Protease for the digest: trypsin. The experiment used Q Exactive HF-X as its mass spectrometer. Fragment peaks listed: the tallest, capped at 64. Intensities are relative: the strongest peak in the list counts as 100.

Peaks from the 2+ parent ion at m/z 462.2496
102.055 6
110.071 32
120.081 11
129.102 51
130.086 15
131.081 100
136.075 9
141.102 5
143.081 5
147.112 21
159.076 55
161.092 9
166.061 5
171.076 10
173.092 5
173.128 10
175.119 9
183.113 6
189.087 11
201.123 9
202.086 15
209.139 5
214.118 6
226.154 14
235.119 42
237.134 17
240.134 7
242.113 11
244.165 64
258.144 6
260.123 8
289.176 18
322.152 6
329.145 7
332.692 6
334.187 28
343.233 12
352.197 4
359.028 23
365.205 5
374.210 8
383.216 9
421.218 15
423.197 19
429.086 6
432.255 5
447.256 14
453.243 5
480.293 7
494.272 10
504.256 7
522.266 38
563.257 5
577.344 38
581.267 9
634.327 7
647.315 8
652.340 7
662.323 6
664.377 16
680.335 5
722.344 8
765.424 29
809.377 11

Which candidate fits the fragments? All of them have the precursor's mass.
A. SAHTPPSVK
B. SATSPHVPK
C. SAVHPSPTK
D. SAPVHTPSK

Which one? B, SATSPHVPK. b and y ions matched in the spectrum: 4 for A, 14 for B, 5 for C and 4 for D.

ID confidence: 99%
Annotation: 110.071 [Imm-H], 129.102 [y1-H2O], 130.086 [y1-NH3], 131.081 [a2], 147.112 [y1], 159.076 [b2], 161.092 [TS-CO internal], 171.076 [TS-H2O internal], 173.092 [AT internal], 189.087 [TS internal], 209.139 [HV-CO internal], 226.154 [y2-H2O], 235.119 [PH internal], 237.134 [HV internal], 242.113 [b3-H2O], 244.165 [y2], 260.123 [b3], 289.176 [y5++], 322.152 [SPH internal], 329.145 [b4-H2O], 332.692 [y6++], 334.187 [PHV internal], 343.233 [y3], 374.210 [y7-H2O++], 383.216 [y7++], 421.218 [SPHV internal], 423.197 [TSPH internal], 453.243 [parent-H2O++], 480.293 [y4], 563.257 [b6-H2O], 577.344 [y5], 581.267 [b6], 652.340 [a7], 662.323 [b7-H2O], 664.377 [y6], 680.335 [b7], 765.424 [y7]